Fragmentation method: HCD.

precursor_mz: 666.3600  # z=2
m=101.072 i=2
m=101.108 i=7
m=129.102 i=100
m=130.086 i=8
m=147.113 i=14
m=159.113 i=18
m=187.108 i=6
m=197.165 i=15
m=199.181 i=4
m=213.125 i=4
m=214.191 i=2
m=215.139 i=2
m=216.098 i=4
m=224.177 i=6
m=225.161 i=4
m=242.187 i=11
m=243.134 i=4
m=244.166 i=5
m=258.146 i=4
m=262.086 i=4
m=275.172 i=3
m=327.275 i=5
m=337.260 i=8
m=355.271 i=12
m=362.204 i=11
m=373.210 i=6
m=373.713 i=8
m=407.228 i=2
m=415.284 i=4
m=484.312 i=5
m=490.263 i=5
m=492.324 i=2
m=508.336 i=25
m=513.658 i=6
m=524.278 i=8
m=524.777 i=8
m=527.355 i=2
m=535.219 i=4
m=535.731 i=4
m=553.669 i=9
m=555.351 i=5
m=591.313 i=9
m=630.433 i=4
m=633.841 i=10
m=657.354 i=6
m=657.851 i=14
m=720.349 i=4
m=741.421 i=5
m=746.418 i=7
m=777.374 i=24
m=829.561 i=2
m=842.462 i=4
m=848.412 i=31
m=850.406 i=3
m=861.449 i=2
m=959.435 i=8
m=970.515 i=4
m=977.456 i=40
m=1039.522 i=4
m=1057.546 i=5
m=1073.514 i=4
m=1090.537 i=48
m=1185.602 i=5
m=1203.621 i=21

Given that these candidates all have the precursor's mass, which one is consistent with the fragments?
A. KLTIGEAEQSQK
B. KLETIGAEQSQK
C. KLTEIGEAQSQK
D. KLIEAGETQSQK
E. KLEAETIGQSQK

The peptide is KLIEAGETQSQK (D). A count of matched b and y ions gives 11 for A, 11 for B, 11 for C, 20 for D and 11 for E.

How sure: fairly confident, 90%
Peak labels:
imm. Q 101.072
a(1) 101.108
y(1)-H2O 129.102
y(1)-NH3 130.086
y(1) 147.113
a(2) 214.191
int IE-CO 215.139
int QS 216.098
b(2)-H2O 224.177
b(2)-NH3 225.161
b(2) 242.187
int IE 243.134
y(2)-NH3 258.146
y(2) 275.172
a(3) 327.275
b(3)-H2O 337.260
b(3) 355.271
y(3) 362.204
b(4) 484.312
y(4) 490.263
a(5) 527.355
b(5) 555.351
y(5) 591.313
p-H2O++ 657.354
p-NH3++ 657.851
y(6) 720.349
b(7) 741.421
y(7) 777.374
b(8) 842.462
y(8) 848.412
y(9)-H2O 959.435
b(9) 970.515
y(9) 977.456
b(10) 1057.546
y(10)-NH3 1073.514
y(10) 1090.537
b(11) 1185.602
y(11) 1203.621